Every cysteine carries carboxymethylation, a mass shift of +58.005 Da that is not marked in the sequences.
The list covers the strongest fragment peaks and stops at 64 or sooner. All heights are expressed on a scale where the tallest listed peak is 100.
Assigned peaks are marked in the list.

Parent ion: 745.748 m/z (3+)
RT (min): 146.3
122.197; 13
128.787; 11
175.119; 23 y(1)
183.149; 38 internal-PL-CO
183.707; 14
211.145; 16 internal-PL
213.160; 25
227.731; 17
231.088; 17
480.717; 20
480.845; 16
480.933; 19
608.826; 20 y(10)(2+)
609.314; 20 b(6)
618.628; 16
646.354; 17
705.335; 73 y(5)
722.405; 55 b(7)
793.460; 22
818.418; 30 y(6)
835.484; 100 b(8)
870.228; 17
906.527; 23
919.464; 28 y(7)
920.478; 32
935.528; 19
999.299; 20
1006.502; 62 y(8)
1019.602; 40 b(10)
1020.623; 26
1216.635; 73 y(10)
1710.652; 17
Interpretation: GIHGPFLIIAPLSTITNWER
Reliability: good
PTMs: none | Elemental formula: C105H163N27O27 | Calculated monoisotopic mass: 2234.2212 Da | Explained intensity: 62% | Cleavages seen: 9 of 19 | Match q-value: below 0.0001 | From protein: Chromodomain-helicase-DNA-binding protein 6 (CHD6, Q8TD26) | Position in protein: 507-526 | Measured neutral mass: 2234.222 Da | Order not shown by the fragments: G1-F6, I9-A10, P11-L12, T16-E19

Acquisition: Organism: Homo sapiens. The sample: material: immortalized podocytes, streptavidin pulldown. The enzyme used for digestion was trypsin. Spectrometer: Orbitrap Fusion.